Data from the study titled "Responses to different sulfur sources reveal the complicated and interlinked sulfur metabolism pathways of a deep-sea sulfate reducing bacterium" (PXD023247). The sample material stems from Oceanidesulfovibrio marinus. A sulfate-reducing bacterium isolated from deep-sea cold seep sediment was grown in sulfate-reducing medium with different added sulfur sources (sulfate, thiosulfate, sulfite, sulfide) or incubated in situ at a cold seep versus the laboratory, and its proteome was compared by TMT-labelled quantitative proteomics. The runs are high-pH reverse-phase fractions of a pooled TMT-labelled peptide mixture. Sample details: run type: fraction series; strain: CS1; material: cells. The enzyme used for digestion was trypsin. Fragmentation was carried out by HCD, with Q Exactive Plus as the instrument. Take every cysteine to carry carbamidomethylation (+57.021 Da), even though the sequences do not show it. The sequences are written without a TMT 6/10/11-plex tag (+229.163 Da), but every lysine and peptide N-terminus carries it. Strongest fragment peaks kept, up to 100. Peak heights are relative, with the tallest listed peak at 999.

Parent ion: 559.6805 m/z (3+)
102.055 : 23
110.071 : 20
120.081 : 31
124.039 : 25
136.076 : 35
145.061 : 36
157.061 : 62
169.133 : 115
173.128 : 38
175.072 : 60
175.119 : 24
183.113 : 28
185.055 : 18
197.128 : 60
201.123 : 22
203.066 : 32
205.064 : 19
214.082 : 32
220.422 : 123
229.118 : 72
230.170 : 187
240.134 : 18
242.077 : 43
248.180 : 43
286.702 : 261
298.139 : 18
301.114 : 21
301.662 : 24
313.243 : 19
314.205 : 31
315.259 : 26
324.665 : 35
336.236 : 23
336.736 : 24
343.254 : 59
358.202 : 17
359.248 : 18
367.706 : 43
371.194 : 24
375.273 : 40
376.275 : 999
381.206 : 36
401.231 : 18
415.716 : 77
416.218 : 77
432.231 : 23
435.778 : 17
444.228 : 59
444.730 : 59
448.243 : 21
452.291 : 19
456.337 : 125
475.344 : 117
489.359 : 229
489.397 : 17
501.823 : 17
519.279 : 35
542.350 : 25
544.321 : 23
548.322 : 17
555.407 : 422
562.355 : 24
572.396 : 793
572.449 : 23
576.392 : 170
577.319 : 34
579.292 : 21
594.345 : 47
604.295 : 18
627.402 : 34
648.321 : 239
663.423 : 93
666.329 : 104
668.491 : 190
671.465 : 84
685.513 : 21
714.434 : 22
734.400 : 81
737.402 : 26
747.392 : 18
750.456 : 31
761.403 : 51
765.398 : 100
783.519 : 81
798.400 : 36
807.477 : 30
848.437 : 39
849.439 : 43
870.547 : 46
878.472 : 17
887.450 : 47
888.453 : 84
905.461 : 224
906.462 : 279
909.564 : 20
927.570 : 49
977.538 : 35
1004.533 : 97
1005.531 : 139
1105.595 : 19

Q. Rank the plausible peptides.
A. ILVIN[Deamidated]SGSSSIK [firm]

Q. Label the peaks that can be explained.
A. [(376.28, "y1"), (555.41, "b3"), (489.36, "y2"), (668.49, "b4"), (230.17, "whole tag"), (576.39, "y3"), (456.34, "b2"), (663.42, "y4"), (783.52, "b5"), (343.25, "b1"), (927.57, "b7"), (870.55, "b6"), (750.46, "y5"), (807.48, "y6"), (315.26, "a1"), (909.56, "b7-H2O"), (1105.60, "y9-NH3"), (359.25, "y1-NH3")]

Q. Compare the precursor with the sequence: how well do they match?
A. m/z calculated: 559.6781. Resulting error: +4.2 ppm.

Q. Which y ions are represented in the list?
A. y1, y2, y3, y4, y5 and y6.